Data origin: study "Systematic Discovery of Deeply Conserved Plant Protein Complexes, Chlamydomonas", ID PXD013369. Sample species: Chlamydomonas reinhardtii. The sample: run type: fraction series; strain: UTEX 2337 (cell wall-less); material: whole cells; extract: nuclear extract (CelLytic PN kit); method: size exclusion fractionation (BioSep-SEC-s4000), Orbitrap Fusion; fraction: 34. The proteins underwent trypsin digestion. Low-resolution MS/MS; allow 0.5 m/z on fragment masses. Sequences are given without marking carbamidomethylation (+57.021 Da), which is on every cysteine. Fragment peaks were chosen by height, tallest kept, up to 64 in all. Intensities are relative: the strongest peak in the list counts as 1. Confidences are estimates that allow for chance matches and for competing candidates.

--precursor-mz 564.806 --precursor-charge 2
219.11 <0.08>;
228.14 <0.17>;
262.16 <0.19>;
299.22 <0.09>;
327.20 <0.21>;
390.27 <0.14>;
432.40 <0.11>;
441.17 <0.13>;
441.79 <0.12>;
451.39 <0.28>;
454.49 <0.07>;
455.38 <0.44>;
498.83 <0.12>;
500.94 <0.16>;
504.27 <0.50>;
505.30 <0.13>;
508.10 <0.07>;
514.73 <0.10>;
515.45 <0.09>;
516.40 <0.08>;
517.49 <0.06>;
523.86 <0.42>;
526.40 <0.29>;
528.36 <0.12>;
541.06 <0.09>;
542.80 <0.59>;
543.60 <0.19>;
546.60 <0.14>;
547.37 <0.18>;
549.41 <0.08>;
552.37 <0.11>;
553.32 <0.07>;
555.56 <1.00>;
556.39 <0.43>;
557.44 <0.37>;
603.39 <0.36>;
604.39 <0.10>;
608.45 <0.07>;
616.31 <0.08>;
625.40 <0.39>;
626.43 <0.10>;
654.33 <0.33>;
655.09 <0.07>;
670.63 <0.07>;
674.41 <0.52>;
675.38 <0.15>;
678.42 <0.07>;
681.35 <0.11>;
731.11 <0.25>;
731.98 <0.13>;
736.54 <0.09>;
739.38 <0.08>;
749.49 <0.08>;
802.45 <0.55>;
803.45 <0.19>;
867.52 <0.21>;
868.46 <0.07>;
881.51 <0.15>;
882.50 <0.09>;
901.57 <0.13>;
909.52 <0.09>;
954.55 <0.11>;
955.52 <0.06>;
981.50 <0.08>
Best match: GAVVQAVNQSR
Confidence: 99%
Chemical formula: C46H81N17O16 | Calculated monoisotopic mass: 1127.6047 Da | Explained intensity: 55% | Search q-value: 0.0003 | Protein match: NADP-dependent oxidoreductase domain-containing protein (CHLRE_16g684750v5, A0A2K3CUT8) | Residues: 127-137 | Taxon: Chlamydomonas reinhardtii | Precursor neutral mass: 1127.597 Da | Order not fixed by the main ion series: G1-A2
Peak identities:
b3	228.14
y2	262.16
a4	299.22
b4	327.20
y3	390.27
y8(2+)	451.39
b5	455.38
y9(2+)	500.94
y4	504.27
y4 iso1	505.30
b6	526.40
parent-18(2+)	555.56
y5	603.39
y5 iso1	604.39
b7-17	608.45
b7	625.40
b7 iso1	626.43
y6	674.41
y6 iso1	675.38
b8	739.38
y7	802.45
y7 iso1	803.45
b9	867.52
b9 iso1	868.46
y8	901.57
b10	954.55
b10 iso1	955.52